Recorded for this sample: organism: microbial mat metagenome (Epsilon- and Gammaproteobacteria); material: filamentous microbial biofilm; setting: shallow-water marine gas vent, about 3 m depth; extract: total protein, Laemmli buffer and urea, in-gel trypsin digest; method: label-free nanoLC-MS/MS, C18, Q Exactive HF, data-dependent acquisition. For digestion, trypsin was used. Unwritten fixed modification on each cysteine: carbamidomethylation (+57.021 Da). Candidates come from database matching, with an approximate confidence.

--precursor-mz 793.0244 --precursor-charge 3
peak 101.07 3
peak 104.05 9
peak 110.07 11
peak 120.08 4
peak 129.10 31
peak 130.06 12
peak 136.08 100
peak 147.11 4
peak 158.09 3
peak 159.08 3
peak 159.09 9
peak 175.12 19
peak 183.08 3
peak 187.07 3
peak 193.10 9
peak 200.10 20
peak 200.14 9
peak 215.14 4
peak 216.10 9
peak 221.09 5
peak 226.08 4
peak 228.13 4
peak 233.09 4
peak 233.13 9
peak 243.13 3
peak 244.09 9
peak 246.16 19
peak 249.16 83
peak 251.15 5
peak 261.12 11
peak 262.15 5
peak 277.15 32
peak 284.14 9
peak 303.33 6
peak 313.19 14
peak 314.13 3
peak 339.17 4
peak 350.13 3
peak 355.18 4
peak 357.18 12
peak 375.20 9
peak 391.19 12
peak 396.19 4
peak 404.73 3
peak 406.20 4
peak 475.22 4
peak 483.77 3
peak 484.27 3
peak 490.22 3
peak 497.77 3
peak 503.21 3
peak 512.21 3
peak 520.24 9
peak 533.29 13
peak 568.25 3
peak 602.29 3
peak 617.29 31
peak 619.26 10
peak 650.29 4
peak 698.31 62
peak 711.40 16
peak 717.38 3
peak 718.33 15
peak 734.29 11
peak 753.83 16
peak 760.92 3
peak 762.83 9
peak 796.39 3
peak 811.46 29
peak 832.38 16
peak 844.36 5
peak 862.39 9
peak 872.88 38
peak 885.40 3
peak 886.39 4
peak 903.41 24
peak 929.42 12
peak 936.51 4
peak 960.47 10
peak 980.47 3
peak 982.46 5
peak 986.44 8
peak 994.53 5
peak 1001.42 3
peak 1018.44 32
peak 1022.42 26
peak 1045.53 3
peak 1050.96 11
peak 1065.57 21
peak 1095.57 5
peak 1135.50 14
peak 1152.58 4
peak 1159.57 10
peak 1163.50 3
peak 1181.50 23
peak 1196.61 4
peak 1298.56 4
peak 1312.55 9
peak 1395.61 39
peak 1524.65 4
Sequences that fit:
#1 YLENLGYEPYLCKDEDEAR (confidence 0.99)
PTMs: only the fixed ones
Molecular formula: C104H153N25O37S
Theoretical neutral mass: 2376.0580 Da
Precursor mass error: -2.8 ppm
Matched intensity: 57%
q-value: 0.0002
Order not fixed by the main ion series: Y1-L2
Peak identities: 136.08 Imm-Y, 158.09 y(1)-NH3, 175.12 y(1), 193.10 int GY-CO, 200.14 int NL-CO, 215.14 int LE-CO, 216.10 int EN-CO, 221.09 int GY, 226.08 int EN-H2O, 228.13 int NL, 233.13 int PY-CO, 243.13 int LE, 244.09 int EN, 246.16 y(2), 249.16 a(2), 261.12 int PY, 277.15 b(2), 339.17 int LEN-H2O, 350.13 int GYE, 357.18 int LEN, 375.20 y(3), 406.20 b(3), 490.22 y(4), 503.21 b(4)-NH3, 520.24 b(4), 568.25 y(9) 2+, 619.26 y(5), 698.31 y(11) 2+, 734.29 y(6), 753.83 y(12)-H2O 2+, 762.83 y(12) 2+, 844.36 y(13) 2+, 862.39 y(7), 872.88 y(14) 2+, 929.42 y(15) 2+, 986.44 y(16) 2+, 1022.42 y(8), 1050.96 y(17) 2+, 1135.50 y(9), 1298.56 y(10), 1395.61 y(11), 1524.65 y(12)